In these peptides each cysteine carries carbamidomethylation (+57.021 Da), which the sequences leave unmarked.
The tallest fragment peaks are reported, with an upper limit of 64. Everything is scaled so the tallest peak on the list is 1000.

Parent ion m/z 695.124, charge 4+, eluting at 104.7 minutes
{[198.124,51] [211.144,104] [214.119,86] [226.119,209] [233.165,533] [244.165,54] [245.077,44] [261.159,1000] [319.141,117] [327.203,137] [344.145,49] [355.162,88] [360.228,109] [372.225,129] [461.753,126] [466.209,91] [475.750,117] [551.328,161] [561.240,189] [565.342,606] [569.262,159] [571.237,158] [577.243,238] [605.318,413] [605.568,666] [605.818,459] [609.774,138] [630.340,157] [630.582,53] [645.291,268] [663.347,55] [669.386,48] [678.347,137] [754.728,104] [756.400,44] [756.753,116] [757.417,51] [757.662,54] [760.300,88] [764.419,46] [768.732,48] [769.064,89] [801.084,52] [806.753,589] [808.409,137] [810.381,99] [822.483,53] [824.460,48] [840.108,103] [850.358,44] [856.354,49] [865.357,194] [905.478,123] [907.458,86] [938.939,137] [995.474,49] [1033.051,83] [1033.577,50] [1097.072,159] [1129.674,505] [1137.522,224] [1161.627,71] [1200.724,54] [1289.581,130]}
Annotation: 551.328 y4, 822.483 y7 +SAI, 1129.674 y10 +PPL, 565.342 y10(2+), 669.386 y12(2+) +HA, 824.460 y14(2+) +FY, 1097.072 y19(2+), 806.753 y21(3+) +PQ, 605.318 y21(4+), 261.159 b2 +LF, 360.228 b3 +V, 233.165 a2, 355.162 internal PQE, 605.568 y21(4+)+i, 605.818 y21(4+)+2i
ID: LFVPQESDTLFYHAPPLSAITFKR, probability 0.90
Matched intensity: 51%
Bond coverage: 8 of 23
Protein match: Zinc finger and BTB domain-containing protein 21 (ZBTB21, Q9ULJ3)
Residues: 1018-1041
Taxon: Homo sapiens
Precursor neutral mass: 2776.467 Da
Order not shown by the fragments: L1-F2, P4-Q5, E6-L10, F11-Y12, H13-A14, P15-L17, S18-I20, T21-R24

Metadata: This one is from Homo sapiens. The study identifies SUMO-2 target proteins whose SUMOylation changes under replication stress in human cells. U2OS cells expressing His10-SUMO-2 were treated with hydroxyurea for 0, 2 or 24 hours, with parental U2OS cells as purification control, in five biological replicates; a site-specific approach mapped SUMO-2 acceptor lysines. Proteolysis was carried out with trypsin. Fragmentation mode: HCD.